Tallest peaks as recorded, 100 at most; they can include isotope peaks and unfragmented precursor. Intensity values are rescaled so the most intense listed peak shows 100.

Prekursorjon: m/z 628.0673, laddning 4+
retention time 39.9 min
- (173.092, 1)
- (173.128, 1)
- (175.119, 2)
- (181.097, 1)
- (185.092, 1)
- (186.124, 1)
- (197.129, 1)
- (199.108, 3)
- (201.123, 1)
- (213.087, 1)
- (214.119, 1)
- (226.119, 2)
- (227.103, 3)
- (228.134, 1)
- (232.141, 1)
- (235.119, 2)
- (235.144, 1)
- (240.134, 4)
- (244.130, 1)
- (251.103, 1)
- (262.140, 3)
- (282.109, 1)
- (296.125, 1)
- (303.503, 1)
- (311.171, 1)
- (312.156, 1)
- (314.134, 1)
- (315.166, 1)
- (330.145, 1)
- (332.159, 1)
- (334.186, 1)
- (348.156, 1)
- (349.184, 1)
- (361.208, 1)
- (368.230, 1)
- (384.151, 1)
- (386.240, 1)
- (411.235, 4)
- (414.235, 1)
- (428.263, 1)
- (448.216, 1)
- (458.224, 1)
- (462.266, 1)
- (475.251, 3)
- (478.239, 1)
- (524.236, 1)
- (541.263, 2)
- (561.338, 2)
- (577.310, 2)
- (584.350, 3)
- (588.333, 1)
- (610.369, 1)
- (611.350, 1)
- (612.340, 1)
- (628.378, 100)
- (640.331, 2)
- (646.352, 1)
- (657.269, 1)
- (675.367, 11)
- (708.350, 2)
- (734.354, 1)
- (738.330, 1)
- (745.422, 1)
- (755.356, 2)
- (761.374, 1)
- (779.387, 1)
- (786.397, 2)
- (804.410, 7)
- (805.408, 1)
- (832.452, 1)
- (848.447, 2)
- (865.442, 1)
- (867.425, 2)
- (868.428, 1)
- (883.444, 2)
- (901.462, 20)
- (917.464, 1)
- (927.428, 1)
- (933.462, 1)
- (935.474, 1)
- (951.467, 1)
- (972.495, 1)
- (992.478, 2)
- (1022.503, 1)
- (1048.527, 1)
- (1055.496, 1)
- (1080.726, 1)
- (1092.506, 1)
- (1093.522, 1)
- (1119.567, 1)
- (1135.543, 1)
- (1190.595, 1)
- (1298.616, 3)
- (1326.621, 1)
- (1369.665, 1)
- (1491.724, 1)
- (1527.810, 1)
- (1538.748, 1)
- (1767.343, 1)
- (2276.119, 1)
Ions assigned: 262.140 y2, 361.208 y3, 475.251 y4, 588.333 y5, 675.367 y6, 804.410 y7, 901.462 y8, 972.495 y9, 173.092 b2, 244.130 b3, 478.239 b5, 577.310 b6, 708.350 b7, 951.467 b9, 1048.527 b10, 1298.616 b12, 458.224 y4-NH3, 786.397 y7-H2O, 883.444 y8-H2O, 226.119 b3-H2O, 933.462 b9-H2O, 173.128 SL-CO internal, 185.092 PS internal, 186.124 NV-CO internal, 199.108 PE-CO internal, 201.123 SL internal, 213.087 DP internal, 214.119 NV internal, 227.103 PE internal, 228.134 LN internal, 235.119 PH internal, 240.134 PAA internal, 251.103 SY internal, 296.125 PES-H2O internal, 311.171 PAAA internal, 314.134 PES internal, 315.166 SLN internal, 330.145 PSY-H2O internal, 332.159 YPA internal, 334.186 PHV internal, 348.156 PSY internal, 414.235 SLNV internal, 541.263 PESLN internal, 640.331 PESLNV internal, 805.408 y7 iso1
ID: ATAPHVMKDPSYPAAAPESLNVDK
P(correct): 0.99
Modifications: none
Bonds covered: 16 of 23
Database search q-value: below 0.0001
Observed mass: 2508.240 Da
Stretches of unproven order: A1-T2, P4-H5, K8-D9, S11-Y12, P13-A15, D23-K24

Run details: Sample organism: Schistosoma mansoni. The proteins had been digested by trypsin.